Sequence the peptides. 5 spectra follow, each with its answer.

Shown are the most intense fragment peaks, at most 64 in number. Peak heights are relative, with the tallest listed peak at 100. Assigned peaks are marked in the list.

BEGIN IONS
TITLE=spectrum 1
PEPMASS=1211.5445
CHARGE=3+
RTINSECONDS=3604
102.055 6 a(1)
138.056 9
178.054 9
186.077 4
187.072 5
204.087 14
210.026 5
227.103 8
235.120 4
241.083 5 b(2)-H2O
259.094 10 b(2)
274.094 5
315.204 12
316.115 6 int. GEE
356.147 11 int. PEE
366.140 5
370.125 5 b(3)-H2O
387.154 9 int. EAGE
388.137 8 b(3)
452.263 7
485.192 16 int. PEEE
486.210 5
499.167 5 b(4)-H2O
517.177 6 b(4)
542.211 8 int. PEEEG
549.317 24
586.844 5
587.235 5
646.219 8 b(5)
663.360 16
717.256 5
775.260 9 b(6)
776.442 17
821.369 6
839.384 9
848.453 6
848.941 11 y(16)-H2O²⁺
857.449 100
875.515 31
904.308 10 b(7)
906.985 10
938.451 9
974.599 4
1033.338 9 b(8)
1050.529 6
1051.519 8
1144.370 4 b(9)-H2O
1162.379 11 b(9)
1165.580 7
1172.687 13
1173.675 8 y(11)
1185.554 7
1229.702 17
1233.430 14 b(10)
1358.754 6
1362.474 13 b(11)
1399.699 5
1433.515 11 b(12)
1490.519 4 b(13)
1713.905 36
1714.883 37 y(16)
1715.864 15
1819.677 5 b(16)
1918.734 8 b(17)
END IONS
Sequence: EEEEEEEEEAEAGEEAVPEEEGPTVVLNPHPSL
How sure: probable, 90%
Error: +11.5 ppm; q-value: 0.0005

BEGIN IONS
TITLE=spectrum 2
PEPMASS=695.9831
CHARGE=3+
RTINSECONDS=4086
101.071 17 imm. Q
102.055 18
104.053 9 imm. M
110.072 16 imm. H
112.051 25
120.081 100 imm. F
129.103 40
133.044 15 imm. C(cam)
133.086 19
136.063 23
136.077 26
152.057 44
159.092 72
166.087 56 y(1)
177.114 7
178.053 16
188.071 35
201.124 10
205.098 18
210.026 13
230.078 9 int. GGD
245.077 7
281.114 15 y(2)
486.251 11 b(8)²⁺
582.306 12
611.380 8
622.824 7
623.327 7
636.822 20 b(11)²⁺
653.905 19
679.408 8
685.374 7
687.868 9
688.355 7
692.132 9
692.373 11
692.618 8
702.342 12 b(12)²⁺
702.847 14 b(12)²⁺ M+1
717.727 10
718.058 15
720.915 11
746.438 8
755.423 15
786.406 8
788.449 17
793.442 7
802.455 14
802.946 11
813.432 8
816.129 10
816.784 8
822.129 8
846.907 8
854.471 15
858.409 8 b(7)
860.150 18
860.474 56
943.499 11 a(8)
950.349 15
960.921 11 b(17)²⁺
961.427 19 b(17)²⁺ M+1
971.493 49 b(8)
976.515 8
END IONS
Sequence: GSC[+57.0215]FHRIIPGFMC[+57.0215]QGGDF
How sure: probable, 85%
Error: +12.2 ppm; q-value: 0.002

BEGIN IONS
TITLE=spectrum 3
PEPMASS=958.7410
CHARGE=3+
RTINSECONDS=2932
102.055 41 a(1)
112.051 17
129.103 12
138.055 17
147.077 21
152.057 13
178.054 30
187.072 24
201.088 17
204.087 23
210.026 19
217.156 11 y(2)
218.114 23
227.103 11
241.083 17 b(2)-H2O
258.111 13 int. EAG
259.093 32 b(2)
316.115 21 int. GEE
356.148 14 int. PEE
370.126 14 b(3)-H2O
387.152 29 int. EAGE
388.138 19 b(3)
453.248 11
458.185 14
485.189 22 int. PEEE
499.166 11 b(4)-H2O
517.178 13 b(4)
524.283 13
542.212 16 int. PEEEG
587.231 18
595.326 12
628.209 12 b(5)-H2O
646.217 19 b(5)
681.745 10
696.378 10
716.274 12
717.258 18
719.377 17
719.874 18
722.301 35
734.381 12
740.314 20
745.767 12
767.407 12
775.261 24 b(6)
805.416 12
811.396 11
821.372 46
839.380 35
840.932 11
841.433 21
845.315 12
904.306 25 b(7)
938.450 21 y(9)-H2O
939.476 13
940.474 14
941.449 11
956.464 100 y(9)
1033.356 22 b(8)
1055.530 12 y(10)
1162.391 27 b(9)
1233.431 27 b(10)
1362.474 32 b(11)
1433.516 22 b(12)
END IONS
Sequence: EEEEEEEEEAEAGEEAVPEEEGPTVV
How sure: confident, 99%
Error: +13.6 ppm; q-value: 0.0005

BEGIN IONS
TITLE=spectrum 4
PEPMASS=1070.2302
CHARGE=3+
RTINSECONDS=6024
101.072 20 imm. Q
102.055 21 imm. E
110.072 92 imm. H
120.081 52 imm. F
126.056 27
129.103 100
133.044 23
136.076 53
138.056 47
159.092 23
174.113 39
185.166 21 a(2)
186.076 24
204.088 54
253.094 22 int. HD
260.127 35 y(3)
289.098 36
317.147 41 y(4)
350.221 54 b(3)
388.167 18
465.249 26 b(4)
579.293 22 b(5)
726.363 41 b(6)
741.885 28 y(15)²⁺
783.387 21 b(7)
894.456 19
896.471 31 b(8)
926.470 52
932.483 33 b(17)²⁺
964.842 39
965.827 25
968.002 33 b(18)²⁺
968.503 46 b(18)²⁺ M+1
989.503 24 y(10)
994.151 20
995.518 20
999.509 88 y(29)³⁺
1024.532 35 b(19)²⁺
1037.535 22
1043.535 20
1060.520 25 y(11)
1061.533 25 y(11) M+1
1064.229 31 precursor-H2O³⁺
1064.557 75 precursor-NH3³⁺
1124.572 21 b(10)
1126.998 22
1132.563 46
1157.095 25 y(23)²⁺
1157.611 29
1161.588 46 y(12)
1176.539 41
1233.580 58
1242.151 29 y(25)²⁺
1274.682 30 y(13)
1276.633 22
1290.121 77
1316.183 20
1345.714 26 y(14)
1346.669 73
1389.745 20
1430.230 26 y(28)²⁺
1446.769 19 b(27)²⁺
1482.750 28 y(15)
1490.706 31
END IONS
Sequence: VIHDNFGIVEGLMTTVHAITATQKTVDGPSG
How sure: confident, 99%
Error: +14.1 ppm; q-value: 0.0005

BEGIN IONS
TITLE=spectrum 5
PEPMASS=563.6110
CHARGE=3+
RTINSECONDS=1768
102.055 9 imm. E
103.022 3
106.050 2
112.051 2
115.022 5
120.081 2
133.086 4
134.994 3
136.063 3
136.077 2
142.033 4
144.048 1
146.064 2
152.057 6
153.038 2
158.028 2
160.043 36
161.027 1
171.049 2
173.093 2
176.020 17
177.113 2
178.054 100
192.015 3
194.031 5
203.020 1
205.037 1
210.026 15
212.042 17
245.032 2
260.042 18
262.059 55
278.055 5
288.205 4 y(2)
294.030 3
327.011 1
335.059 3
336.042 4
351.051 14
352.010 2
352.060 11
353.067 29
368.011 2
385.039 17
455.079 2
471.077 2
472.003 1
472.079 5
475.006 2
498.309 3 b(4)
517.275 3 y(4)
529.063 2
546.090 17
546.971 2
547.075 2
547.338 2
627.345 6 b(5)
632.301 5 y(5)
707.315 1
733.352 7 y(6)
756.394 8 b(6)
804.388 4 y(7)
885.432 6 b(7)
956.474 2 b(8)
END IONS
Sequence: RLLDEEEATDNDLR
How sure: probable, 90%
Error: +5.8 ppm; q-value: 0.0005

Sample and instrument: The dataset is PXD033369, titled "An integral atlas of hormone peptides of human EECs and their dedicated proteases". In terms of species, the sample is from Homo sapiens. Enzymatic digestion was performed using trypsin. Data were collected on Orbitrap Exploris 480.